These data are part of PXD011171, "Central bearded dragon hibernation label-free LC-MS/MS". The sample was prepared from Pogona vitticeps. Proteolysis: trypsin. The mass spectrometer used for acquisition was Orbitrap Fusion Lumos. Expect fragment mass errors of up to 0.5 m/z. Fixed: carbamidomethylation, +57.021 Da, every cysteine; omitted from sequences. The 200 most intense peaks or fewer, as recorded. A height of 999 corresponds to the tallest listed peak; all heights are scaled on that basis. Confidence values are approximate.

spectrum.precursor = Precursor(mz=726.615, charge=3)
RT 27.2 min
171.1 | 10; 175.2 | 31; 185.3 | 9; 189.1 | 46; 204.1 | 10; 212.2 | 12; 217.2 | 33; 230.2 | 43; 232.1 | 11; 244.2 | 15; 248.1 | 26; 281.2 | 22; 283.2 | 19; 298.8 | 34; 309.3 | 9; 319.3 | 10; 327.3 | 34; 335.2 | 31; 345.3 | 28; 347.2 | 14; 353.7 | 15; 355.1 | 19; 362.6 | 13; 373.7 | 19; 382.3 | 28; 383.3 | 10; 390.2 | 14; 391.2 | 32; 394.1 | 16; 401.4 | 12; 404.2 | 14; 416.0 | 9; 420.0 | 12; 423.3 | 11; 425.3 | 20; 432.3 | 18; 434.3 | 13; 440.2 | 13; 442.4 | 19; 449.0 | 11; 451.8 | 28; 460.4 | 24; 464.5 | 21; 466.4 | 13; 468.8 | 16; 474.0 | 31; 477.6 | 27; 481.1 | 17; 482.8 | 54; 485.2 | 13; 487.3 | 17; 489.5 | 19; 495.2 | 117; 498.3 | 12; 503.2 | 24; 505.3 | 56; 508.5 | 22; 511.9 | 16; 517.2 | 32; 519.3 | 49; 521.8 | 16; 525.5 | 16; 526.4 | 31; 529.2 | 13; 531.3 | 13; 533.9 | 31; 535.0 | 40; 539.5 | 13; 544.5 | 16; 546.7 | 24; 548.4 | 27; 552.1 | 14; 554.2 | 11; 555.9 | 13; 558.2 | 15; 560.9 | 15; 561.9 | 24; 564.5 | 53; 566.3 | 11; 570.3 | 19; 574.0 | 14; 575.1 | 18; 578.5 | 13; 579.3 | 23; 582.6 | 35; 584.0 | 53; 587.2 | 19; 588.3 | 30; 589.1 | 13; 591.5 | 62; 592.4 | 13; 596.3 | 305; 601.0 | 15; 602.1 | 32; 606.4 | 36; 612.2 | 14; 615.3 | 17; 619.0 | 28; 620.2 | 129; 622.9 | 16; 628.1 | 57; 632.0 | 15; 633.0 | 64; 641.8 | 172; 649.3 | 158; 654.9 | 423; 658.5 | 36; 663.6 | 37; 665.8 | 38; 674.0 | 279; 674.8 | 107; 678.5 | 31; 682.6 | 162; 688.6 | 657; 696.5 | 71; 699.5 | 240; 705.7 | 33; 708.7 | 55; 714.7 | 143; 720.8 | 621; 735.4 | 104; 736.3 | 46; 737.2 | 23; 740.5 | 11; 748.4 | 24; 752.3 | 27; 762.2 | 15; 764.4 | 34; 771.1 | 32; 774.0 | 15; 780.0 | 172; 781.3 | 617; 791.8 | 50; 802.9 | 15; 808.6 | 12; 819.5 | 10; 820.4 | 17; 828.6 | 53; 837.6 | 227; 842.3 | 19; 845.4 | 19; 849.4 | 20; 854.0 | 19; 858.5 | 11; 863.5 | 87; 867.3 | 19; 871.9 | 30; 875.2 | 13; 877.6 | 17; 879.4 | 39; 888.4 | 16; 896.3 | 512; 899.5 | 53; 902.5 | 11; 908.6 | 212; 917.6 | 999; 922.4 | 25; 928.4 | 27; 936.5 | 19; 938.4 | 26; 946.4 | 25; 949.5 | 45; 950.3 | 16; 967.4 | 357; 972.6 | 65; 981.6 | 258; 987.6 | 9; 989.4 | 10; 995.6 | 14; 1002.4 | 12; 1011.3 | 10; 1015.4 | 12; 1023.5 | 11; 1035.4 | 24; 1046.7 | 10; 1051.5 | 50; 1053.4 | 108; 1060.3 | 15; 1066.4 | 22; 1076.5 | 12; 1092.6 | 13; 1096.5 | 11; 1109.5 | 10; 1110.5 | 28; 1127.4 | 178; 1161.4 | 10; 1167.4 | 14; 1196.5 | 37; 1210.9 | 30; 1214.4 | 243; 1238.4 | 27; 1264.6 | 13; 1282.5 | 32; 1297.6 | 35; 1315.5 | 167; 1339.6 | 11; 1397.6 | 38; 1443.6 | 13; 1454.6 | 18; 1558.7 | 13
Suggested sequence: DTKCDDKTSCADGQTCCR
Estimated confidence: 99%
Modified residues: only the fixed ones
Theoretical neutral mass: 2176.8242 Da
Backbone bonds with an ion: 16 of 17
Order not fixed by the main ion series: G13-Q14
Matched peaks:
- 917.6: y(15)++
- 688.6: y(17)+++
- 720.8: precursor-H2O+++
- 781.3: y(6)
- 896.3: y(7)
- 654.9: y(16)+++
- 967.4: y(8)
- 596.3: y(4)
- 981.6: y(16)++
- 1214.4: y(10)
- 699.5: b(12)++
- 837.6: y(14)++
- 908.6: y(15)-H2O++
- 1127.4: y(9)
- 641.8: b(11)++
- 780.0: y(13)++
- 1315.5: y(11)
- 620.2: b(5)
- 495.2: y(3)
- 735.4: b(6)
- 863.5: b(7)
- 505.3: b(4)
- 1051.5: b(9)
- 791.8: b(14)++
- 189.1: a(2)
- 736.3: b(6) M+1
- 949.5: y(8)-H2O
- 1397.6: b(12)
- 327.3: b(3)-H2O
- 217.2: b(2)
- 1282.5: b(11)
- 335.2: y(2)
- 175.2: y(1)
- 248.1: y(3)++
- 922.4: b(16)++
- 946.4: b(8)-H2O
- 950.3: y(8)-H2O M+1